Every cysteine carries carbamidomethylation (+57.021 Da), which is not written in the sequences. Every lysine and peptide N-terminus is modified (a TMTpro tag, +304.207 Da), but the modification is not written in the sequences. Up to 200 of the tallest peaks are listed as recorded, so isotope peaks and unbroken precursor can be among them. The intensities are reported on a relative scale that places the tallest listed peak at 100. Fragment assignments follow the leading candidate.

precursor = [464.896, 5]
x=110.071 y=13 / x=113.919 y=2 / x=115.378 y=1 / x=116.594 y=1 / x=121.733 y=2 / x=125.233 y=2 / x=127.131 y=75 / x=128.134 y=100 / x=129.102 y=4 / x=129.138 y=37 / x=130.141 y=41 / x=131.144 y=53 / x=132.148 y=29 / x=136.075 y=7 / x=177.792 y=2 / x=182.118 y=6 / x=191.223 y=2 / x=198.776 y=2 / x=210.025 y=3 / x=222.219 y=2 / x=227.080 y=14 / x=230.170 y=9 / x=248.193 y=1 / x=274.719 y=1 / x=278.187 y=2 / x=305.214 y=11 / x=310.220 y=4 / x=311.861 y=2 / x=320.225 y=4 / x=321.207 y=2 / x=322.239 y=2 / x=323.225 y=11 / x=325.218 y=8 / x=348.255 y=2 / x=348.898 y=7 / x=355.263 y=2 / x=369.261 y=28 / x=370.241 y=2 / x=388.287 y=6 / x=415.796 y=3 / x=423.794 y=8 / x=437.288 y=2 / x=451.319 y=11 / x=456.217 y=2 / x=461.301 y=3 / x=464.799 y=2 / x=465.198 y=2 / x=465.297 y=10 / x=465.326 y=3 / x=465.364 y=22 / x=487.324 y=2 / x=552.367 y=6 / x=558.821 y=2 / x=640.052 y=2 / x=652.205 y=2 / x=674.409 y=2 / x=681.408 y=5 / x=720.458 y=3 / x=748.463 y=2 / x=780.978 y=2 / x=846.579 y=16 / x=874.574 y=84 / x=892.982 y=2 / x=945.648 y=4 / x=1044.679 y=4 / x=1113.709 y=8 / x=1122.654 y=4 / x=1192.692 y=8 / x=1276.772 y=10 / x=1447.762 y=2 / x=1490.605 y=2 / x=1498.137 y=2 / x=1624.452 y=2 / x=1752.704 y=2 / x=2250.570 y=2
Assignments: 128.134 -> reporter, 874.574 -> b2, 127.131 -> reporter, 131.144 -> reporter, 130.141 -> reporter, 129.138 -> reporter, 132.148 -> reporter, 369.261 -> b1^2, 846.579 -> a2, 110.071 -> imm(H), 451.319 -> y1, 305.214 -> intact tag, 1276.772 -> y5, 1113.709 -> y4, 325.218 -> b3^3, 136.075 -> imm(Y), 348.898 -> b4^3, 552.367 -> y2, 681.408 -> y3, 1044.679 -> b4, 945.648 -> a3, 674.409 -> y6^2, 487.324 -> b3^2
Proposed peptides:
1. KHVAYKETK	confident, 99%
Explained intensity: 75%; Backbone bonds with an ion: 8 of 8; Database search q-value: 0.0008; Neutral mass: 2319.444 Da; Order not shown by the fragments: none

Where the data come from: Protease: trypsin. These spectra were measured on Orbitrap Exploris 480. Charge deconvolution was applied to those fragments whose charge was readable.